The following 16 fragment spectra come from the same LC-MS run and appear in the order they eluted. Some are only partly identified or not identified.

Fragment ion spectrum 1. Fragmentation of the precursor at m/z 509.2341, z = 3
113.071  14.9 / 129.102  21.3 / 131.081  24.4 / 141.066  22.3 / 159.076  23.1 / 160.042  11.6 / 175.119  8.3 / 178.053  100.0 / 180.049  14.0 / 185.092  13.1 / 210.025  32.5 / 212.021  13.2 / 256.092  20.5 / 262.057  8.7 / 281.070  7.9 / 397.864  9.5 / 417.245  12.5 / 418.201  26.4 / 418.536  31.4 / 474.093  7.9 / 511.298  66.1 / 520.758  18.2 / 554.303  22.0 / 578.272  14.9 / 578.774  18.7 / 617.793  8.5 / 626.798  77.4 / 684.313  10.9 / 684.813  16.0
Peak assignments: 175.119 is y1, 417.245 is y3, 554.303 is y4, 520.758 is y8++, 578.272 is y9++, 626.798 is y10++, 418.201 is y10+++, 684.313 is y11++, 159.076 is b2, 617.793 is y10-H2O++, 141.066 is b2-H2O, 256.092 is b3-H2O, 131.081 is a2, 418.536 is y10+++ iso1, 578.774 is y9++ iso1, 684.813 is y11++ iso1
Sequences that fit: {"GTDPDDENKHLER": "confident, 99%"}
Error: +0.0 ppm; Explained intensity: 53%; Cleavages seen: 7 of 12

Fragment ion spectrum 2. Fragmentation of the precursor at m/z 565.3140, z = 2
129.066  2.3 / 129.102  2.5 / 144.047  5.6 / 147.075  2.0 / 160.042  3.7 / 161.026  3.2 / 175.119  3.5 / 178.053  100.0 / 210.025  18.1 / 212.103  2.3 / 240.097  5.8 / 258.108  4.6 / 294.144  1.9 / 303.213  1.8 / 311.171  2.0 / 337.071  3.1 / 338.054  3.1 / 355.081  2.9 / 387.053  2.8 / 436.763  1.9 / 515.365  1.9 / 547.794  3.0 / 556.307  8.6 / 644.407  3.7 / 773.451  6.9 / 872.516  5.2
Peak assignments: 175.119 is y1, 303.213 is y2, 515.365 is y4, 644.407 is y5, 773.451 is y6, 872.516 is y7, 436.763 is y7++, 258.108 is b2, 240.097 is b2-H2O, 556.307 is precursor-H2O++
Sequences that fit: {"EQVEEVLKR": "confident, 99%"}
Error: -0.4 ppm; Explained intensity: 22%; Cleavages seen: 6 of 8

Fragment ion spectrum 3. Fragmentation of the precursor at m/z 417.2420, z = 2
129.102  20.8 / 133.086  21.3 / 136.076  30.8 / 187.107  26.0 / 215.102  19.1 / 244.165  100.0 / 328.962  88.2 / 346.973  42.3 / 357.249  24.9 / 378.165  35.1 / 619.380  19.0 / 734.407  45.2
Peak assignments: 244.165 is y2, 357.249 is y3, 619.380 is y5, 734.407 is y6, 215.102 is b2, 378.165 is b3, 129.102 is y1-H2O, 187.107 is a2, 136.076 is immonium Y
Sequences that fit: {"VDYVIPK": "confident, 99%"}
Error: -0.0 ppm; Explained intensity: 68%; Cleavages seen: 5 of 6

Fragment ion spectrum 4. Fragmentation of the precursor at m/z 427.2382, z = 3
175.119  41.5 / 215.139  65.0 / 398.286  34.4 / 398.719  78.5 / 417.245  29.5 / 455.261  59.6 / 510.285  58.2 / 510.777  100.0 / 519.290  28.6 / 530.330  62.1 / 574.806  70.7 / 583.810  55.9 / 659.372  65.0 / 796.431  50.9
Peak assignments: 175.119 is y1, 417.245 is y3, 530.330 is y4, 659.372 is y5, 796.431 is y6, 398.719 is y6++, 455.261 is y7++, 519.290 is y8++, 583.810 is y9++, 510.285 is y8-H2O++, 510.777 is y8-NH3++, 574.806 is y9-H2O++, 215.139 is a2
Sequences that fit: {"LEQLHELLER": "confident, 99%"}
Error: -0.3 ppm; Explained intensity: 96%; Cleavages seen: 8 of 9

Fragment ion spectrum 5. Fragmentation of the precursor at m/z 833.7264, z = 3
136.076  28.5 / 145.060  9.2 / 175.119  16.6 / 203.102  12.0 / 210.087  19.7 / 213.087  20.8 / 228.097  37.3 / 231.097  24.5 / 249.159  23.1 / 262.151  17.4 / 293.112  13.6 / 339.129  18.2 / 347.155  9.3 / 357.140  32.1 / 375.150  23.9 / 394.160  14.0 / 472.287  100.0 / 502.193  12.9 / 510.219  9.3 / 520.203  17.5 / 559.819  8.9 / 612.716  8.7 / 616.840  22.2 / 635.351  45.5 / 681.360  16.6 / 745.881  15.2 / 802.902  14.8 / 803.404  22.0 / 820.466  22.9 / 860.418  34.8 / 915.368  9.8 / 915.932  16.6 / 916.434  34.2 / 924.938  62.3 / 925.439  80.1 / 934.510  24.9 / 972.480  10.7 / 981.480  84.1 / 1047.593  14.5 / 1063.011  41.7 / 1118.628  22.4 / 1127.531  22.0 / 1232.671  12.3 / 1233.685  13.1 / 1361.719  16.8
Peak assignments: 175.119 is y1, 262.151 is y2, 472.287 is y4, 635.351 is y5, 820.466 is y7, 934.510 is y8, 1047.593 is y9, 1118.628 is y10, 559.819 is y10++, 1232.671 is y11, 616.840 is y11++, 1361.719 is y12, 681.360 is y12++, 745.881 is y13++, 802.902 is y14++, 860.418 is y15++, 924.938 is y16++, 981.480 is y17++, 1063.011 is y18++, 1127.531 is y19++, 145.060 is b2, 375.150 is b4, 915.932 is y16-H2O++, 916.434 is y16-NH3++, 972.480 is y17-H2O++, 228.097 is b3-H2O, 357.140 is b4-H2O, 520.203 is b5-H2O, 347.155 is a4, 203.102 is int. TE-CO, 213.087 is int. TE-H2O, 231.097 is int. TE, 293.112 is int. EY, 394.160 is int. TEY, 136.076 is immonium Y, 803.404 is y14++ iso1, 925.439 is y16++ iso1
Sequences that fit: {"GSTEYIEDNEENALNGKYPLSR": "confident, 99%"}
Error: +0.5 ppm; Explained intensity: 90%; Cleavages seen: 18 of 21

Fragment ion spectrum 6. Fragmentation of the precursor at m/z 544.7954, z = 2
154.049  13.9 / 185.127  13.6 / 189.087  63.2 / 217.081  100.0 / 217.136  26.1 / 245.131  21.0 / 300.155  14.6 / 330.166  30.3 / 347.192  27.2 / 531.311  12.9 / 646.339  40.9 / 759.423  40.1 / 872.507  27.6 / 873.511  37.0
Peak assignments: 347.192 is y3, 531.311 is y5, 646.339 is y6, 759.423 is y7, 872.507 is y8, 217.081 is b2, 330.166 is b3, 189.087 is a2, 185.127 is int. AI, 300.155 is int. IDA
Sequences that fit: {"SELIDAIAEK": "confident, 99%"}
Error: +0.1 ppm; Explained intensity: 79%; Cleavages seen: 5 of 9

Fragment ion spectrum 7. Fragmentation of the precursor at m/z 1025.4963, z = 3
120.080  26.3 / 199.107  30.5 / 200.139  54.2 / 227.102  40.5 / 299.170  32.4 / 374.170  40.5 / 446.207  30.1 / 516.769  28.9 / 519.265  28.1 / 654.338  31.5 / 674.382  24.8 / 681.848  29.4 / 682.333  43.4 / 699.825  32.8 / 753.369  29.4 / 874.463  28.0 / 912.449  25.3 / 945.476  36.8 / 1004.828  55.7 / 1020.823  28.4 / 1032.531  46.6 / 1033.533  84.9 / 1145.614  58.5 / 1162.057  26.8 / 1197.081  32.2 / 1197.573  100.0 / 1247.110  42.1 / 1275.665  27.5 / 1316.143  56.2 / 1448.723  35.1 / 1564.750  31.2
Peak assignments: 674.382 is y5, 874.463 is y7, 1032.531 is y9, 516.769 is y9++, 1145.614 is y10, 1448.723 is y13, 912.449 is y16++, 1197.081 is y22++, 299.170 is b3, 446.207 is b4, 682.333 is b6, 753.369 is b7, 699.825 is b13++, 519.265 is b5-CH4SO, 200.139 is a2, 654.338 is a6, 199.107 is int. PE-CO, 227.102 is int. PE, 374.170 is int. PEF, 120.080 is immonium F
Sequences that fit: {"NIAM[Oxidation]HVAASNPEFLDSSEISAEAIEREK": "fairly confident, 90%"}
Error: +0.3 ppm; Explained intensity: 57%; Cleavages seen: 11 of 27

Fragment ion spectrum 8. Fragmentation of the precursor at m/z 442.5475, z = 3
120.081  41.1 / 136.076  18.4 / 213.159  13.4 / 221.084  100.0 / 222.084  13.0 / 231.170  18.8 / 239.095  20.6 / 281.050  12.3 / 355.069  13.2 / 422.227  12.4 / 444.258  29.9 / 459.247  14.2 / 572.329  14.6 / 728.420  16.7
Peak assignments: 459.247 is y3, 572.329 is y4, 728.420 is y6, 422.227 is y7++, 120.081 is immonium F, 136.076 is immonium Y
Sequences that fit: {"DGFYDGVIFHR": "fairly confident, 90%"}
Error: +0.5 ppm; Explained intensity: 35%; Cleavages seen: 4 of 10

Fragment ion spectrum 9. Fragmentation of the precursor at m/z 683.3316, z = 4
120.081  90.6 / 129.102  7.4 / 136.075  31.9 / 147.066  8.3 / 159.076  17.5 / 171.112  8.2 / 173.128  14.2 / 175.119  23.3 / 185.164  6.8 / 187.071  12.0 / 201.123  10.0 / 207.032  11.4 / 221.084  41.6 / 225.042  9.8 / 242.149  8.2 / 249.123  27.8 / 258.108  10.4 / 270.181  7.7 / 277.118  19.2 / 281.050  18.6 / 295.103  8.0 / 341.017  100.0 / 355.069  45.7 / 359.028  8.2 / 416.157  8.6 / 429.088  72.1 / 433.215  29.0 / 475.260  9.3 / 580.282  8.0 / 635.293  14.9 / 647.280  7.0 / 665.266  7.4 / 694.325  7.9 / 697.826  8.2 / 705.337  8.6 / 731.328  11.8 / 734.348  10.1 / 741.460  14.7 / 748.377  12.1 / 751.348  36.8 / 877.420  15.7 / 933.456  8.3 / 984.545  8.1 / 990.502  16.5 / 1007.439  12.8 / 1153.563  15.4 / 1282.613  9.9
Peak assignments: 175.119 is y1, 475.260 is y4, 635.293 is y5, 748.377 is y6, 877.420 is y7, 990.502 is y8, 1153.563 is y9, 1282.613 is y10, 277.118 is b2, 1007.439 is b8, 249.123 is a2, 120.081 is immonium F, 136.075 is immonium Y
Sequences that fit: {"FESTRQEELSLQEYLELC[Carbamidomethyl]KGDR": "fairly confident, 90%"}
Error: +0.2 ppm; Explained intensity: 33%; Cleavages seen: 10 of 21

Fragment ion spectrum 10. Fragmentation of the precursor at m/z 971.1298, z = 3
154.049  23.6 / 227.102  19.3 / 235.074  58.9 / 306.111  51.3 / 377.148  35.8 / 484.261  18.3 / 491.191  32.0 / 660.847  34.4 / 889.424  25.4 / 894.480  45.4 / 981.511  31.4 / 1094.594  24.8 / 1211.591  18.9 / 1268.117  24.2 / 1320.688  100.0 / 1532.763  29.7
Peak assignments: 484.261 is y4, 894.480 is y8, 981.511 is y9, 1094.594 is y10, 1320.688 is y12, 660.847 is y12++, 1532.763 is y14, 1268.117 is y23++, 235.074 is b2, 306.111 is b3, 377.148 is b4, 491.191 is b5, 227.102 is int. PE
Sequences that fit: {"SM[Oxidation]AANPIVFAC[Carbamidomethyl]SNPDPEISPELAHATR": "fairly confident, 90%"}
Error: +1.2 ppm; Explained intensity: 88%; Cleavages seen: 10 of 26

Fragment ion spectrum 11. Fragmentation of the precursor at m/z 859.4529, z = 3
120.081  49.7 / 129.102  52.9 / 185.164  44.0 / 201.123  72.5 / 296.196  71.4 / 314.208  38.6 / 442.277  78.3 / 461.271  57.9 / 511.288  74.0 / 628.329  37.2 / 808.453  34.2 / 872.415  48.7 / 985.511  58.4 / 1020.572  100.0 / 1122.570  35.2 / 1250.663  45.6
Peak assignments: 461.271 is y4, 1020.572 is y9, 1250.663 is y11, 201.123 is b2, 314.208 is b3, 129.102 is y1-H2O, 296.196 is b3-H2O, 808.453 is b8-H2O, 120.081 is immonium F
Sequences that fit: {"VTIVADQVSVNEATEPTFTLSLNK": "tentative, 60%"}

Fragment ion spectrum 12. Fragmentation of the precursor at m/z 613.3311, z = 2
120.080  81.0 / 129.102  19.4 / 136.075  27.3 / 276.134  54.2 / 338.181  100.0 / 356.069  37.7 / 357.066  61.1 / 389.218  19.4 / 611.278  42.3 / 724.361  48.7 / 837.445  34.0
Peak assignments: 338.181 is y2, 611.278 is y5, 724.361 is y6, 837.445 is y7, 276.134 is b3, 389.218 is b4, 120.080 is immonium F, 136.075 is immonium Y
Sequences that fit: {"GAFLLLSADYR": "confident, 99%"}
Error: -2.1 ppm; Explained intensity: 77%; Cleavages seen: 5 of 10

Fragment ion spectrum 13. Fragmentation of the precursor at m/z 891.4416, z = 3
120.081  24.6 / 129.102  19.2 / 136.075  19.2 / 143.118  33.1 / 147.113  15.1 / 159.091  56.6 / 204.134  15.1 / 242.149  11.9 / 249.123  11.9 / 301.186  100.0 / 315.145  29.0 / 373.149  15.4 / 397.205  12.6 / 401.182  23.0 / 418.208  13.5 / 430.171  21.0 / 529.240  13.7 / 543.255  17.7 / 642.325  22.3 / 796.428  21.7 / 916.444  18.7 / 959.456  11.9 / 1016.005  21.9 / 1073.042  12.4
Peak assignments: 147.113 is y1, 204.134 is y2, 301.186 is y3, 796.428 is y8, 959.456 is y19++, 1016.005 is y20++, 401.182 is b3, 529.240 is b4, 642.325 is b5, 129.102 is y1-H2O, 242.149 is int. QL, 249.123 is int. FT, 315.145 is int. WQ, 430.171 is int. DWQ, 543.255 is int. DWQL, 120.081 is immonium F, 136.075 is immonium Y, 159.091 is immonium W
Sequences that fit: {"VDWQLLSYGGAVHSFTDPNANVPGK": "fairly confident, 90%"}
Error: -0.0 ppm; Explained intensity: 81%; Cleavages seen: 8 of 24

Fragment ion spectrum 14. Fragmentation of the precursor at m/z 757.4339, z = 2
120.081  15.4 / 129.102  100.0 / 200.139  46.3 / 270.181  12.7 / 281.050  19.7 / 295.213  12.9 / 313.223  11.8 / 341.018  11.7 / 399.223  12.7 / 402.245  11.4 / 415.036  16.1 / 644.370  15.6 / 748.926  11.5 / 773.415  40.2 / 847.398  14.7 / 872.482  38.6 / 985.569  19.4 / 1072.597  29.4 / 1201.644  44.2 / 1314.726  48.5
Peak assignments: 402.245 is y3, 644.370 is y5, 773.415 is y6, 872.482 is y7, 985.569 is y8, 1072.597 is y9, 1201.644 is y10, 1314.726 is y11, 200.139 is b2, 313.223 is b3, 295.213 is b3-H2O
Sequences that fit: {"AKLESLVEELVQR": "confident, 99%"}
Error: +1.4 ppm; Explained intensity: 60%; Cleavages seen: 8 of 12

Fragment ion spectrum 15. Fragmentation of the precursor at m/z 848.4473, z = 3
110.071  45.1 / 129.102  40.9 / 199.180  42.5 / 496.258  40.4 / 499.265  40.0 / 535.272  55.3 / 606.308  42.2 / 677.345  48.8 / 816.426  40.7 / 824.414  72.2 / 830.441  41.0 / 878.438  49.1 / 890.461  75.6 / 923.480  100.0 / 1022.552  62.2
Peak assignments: 535.272 is y5, 606.308 is y6, 677.345 is y7, 824.414 is y8, 923.480 is y9, 1022.552 is y10, 890.461 is b8, 496.258 is b9++, 129.102 is y1-H2O
Sequences that fit: {"ALDKDFTVTLSTGATVVFAAGETTK": "fairly confident, 90%"}
Error: +1.3 ppm; Explained intensity: 68%; Cleavages seen: 8 of 24

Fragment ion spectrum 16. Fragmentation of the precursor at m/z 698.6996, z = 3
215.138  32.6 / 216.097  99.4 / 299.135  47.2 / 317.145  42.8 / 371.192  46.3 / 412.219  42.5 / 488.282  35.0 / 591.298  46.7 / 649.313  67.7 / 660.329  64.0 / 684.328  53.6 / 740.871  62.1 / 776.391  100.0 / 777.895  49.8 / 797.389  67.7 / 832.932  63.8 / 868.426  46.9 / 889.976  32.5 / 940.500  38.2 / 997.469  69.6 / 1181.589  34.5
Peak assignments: 488.282 is y4, 660.329 is y6, 797.389 is y7, 868.426 is y8, 997.469 is y9, 1181.589 is y11, 591.298 is y11++, 684.328 is y13++, 740.871 is y14++, 776.391 is y15++, 832.932 is y16++, 216.097 is b2, 317.145 is b3, 299.135 is b3-H2O, 412.219 is b4-H2O, 215.138 is int. TL, 371.192 is int. ALAD
Sequences that fit: {"SQTLLALADAIEAHGDELAR": "confident, 99%"}
Error: +0.8 ppm; Explained intensity: 84%; Cleavages seen: 12 of 19

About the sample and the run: Sample details: material: biological traces on historical clothing; extract: SDS-PAGE single band, trypsin digest. Protease: trypsin. For these measurements the instrument was Orbitrap Astral.